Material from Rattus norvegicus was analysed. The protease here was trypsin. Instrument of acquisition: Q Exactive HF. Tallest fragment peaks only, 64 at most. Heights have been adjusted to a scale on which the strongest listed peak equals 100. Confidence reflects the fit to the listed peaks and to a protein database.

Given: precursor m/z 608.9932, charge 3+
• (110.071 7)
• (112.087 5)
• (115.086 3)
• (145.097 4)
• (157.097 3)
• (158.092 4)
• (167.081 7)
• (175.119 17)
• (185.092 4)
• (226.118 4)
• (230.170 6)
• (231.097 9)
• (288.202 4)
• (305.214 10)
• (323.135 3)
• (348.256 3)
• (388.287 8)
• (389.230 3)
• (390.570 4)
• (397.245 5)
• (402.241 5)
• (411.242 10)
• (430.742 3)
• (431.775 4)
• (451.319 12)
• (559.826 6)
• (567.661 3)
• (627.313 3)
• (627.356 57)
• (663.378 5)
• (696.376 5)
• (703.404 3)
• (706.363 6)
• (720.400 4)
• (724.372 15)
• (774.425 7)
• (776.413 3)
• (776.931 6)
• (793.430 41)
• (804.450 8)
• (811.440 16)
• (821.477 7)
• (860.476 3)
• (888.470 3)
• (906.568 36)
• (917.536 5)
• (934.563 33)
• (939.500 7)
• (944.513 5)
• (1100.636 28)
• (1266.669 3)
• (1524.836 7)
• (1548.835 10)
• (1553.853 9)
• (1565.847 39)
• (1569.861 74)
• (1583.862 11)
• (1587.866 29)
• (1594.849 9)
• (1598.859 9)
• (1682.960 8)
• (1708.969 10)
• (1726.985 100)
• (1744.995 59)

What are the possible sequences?
* [TMTpro]-RTTGTIPS[Phospho]PQNLR | 0.99

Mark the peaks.
y1 = 175.12 | y2 = 288.20 | y3 = 402.24 | y5 = 627.36 | b5 = 821.48 | b5++ = 411.24 | b6 = 934.56 | y1-NH3 = 158.09 | y6-H3PO4 = 696.38 | y7-H3PO4 = 793.43 | y12-H3PO4 = 1266.67 | b4-NH3 = 703.40 | b5-NH3 = 804.45 | b6-NH3 = 917.54 | b8-H3PO4 = 1100.64 | b10-H3PO4++ = 663.38 | b11-H3PO4++ = 720.40 | a6 = 906.57 | imm R-NH3 = 112.09 | whole tag = 305.21

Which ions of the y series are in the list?
y1, y2, y3 and y5.